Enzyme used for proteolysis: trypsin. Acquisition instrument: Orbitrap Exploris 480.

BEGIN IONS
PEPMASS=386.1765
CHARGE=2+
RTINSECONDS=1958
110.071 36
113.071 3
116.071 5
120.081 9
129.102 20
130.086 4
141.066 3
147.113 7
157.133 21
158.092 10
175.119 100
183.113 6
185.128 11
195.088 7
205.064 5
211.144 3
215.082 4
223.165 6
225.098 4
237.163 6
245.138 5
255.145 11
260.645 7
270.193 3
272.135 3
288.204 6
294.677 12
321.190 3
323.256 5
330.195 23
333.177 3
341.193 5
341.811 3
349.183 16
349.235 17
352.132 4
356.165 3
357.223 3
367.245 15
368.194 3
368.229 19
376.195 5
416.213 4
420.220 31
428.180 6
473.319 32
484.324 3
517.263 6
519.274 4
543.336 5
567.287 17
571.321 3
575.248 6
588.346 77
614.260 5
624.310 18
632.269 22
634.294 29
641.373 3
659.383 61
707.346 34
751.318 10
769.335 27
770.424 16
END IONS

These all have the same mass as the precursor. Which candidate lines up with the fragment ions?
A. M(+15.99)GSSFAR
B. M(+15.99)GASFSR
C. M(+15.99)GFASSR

Answer C: M(+15.99)GFASSR.

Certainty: 0.99
Fragment assignments:
| m/z | ion |
|---|---|
| 120.081 | imm F |
| 141.066 | b2-CH4SO+ |
| 158.092 | y1-NH3+ |
| 175.119 | y1+ |
| 205.064 | b2+ |
| 349.183 | y3+ |
| 352.132 | b3+ |
| 420.220 | y4+ |
| 567.287 | y5+ |
| 624.310 | y6+ |